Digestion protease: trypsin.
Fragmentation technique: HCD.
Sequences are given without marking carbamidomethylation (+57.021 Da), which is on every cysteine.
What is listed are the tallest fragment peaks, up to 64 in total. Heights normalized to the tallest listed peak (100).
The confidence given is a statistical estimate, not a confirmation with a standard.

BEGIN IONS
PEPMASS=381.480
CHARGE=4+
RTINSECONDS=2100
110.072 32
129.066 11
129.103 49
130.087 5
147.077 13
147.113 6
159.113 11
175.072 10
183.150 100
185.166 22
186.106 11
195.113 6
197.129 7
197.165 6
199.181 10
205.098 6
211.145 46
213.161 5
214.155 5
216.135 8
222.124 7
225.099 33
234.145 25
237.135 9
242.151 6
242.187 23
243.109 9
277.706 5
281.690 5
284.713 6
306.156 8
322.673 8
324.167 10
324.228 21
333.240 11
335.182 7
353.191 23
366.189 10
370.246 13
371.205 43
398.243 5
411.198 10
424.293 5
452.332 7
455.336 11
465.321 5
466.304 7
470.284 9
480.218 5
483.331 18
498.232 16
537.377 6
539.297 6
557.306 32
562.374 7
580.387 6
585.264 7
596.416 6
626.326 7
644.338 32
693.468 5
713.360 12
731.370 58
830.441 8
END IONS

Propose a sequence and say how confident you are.
#1 PILKQLVSSSVHSK: confident, 99%

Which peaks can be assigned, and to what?
147.113 (y1+); 234.145 (y2+); 371.205 (y3+); 186.106 (y3++); 557.306 (y5+); 644.338 (y6+); 322.673 (y6++); 731.370 (y7+); 366.189 (y7++); 830.441 (y8+); 211.145 (b2+); 324.228 (b3+); 580.387 (b5+); 693.468 (b6+); 129.103 (y1-H2O+); 130.087 (y1-NH3+); 216.135 (y2-H2O+); 353.191 (y3-H2O+); 539.297 (y5-H2O+); 626.326 (y6-H2O+); 713.360 (y7-H2O+); 562.374 (b5-H2O+); 281.690 (b5-H2O++); 183.150 (a2+); 147.077 (SS-CO internal); 175.072 (SS internal); 185.166 (LV-CO internal); 213.161 (LV internal); 214.155 (QL-CO internal); 225.099 (HS internal); 237.135 (VH internal); 242.151 (QL internal); 242.187 (LK internal); 306.156 (SVH-H2O internal); 324.167 (SVH internal); 370.246 (LKQ internal); 411.198 (SSVH internal); 483.331 (ILKQ internal); 110.072 (imm. H)

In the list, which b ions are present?
b2, b3, b5 and b6.

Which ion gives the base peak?
The peak at m/z 183.150 is a2+: the first 2 residues (PI), charge 1+, minus CO.

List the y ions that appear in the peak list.
y1, y2, y3, y5, y6, y7 and y8.